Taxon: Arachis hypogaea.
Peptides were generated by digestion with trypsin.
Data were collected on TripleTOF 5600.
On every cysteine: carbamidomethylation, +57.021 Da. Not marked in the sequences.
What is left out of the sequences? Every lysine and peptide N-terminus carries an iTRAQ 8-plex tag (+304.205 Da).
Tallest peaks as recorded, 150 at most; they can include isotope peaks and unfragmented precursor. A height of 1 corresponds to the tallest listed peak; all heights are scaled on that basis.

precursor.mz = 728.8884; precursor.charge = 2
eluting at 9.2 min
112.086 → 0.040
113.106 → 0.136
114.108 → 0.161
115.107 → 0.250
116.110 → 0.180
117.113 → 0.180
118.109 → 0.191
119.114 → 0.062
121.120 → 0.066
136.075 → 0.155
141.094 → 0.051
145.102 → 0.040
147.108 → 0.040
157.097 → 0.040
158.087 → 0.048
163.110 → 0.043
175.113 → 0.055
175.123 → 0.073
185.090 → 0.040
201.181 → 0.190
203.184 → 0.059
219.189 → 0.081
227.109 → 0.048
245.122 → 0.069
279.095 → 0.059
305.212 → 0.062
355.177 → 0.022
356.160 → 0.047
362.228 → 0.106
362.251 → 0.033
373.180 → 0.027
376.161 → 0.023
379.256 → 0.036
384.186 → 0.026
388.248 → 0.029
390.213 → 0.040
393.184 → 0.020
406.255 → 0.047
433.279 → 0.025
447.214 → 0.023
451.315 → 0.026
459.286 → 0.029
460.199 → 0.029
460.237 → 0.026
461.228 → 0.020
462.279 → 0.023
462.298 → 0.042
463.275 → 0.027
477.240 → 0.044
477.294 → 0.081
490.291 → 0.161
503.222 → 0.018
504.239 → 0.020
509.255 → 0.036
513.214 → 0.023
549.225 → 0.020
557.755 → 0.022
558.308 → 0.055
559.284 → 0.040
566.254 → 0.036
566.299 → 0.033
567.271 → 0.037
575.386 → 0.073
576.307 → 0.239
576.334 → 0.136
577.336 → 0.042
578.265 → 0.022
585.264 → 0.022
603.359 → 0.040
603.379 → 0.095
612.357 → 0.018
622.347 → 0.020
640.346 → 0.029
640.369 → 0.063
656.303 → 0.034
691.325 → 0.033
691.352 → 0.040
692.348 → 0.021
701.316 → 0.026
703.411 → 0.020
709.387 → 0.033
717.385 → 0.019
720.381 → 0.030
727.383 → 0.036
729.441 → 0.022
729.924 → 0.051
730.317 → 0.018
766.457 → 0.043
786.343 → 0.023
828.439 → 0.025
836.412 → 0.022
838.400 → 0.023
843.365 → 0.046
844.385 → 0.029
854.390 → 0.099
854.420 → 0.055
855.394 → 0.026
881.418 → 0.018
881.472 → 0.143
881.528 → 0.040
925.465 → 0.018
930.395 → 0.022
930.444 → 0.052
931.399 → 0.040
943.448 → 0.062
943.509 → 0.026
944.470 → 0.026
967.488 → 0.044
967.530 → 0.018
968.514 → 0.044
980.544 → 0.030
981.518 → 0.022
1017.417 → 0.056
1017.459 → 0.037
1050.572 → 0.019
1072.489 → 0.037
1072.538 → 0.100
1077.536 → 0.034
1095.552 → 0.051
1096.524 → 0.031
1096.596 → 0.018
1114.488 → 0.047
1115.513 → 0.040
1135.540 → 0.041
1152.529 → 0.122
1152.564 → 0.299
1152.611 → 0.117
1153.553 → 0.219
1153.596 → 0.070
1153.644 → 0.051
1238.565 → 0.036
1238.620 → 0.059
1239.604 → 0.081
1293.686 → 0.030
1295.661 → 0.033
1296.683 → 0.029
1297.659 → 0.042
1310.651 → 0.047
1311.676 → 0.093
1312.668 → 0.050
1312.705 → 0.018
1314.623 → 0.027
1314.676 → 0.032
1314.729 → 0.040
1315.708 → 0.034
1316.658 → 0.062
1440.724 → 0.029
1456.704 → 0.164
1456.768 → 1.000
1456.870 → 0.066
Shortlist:
#1 GQIYDVSQSR (0.99)
Monoisotopic mass: 1455.7625 Da; Precursor error: -0.1 ppm; Cleavages seen: 7 of 9; Measured neutral mass: 1455.762 Da; Stretches of unproven order: Q8-R10
Matched peaks: 1456.77 -> prec+ | 115.11 -> reporter ion | 576.31 -> y5+ | 118.11 -> reporter ion | 116.11 -> reporter ion | 117.11 -> reporter ion | 114.11 -> reporter ion | 490.29 -> b2+ | 136.08 -> imm. Y | 881.47 -> b5+ | 113.11 -> reporter ion | 362.23 -> b1+ | 854.39 -> y7+ | 603.38 -> b3+ | 575.39 -> a3+ | 245.12 -> y2-NH3+ | 121.12 -> reporter ion | 119.11 -> reporter ion | 305.21 -> tag ion | 558.31 -> y5-H2O+ | 1095.55 -> y9+ | 477.24 -> y4+ | 967.49 -> y8+ | 462.30 -> a2+ | 112.09 -> imm. R-NH3 | 390.21 -> y3+ | 559.28 -> y5-NH3+ | 1077.54 -> y9-H2O+ | 691.33 -> y6+ | 980.54 -> b6+ | 720.38 -> prec-NH3++ | 373.18 -> y3-NH3+ | 855.39 -> y7+ M+1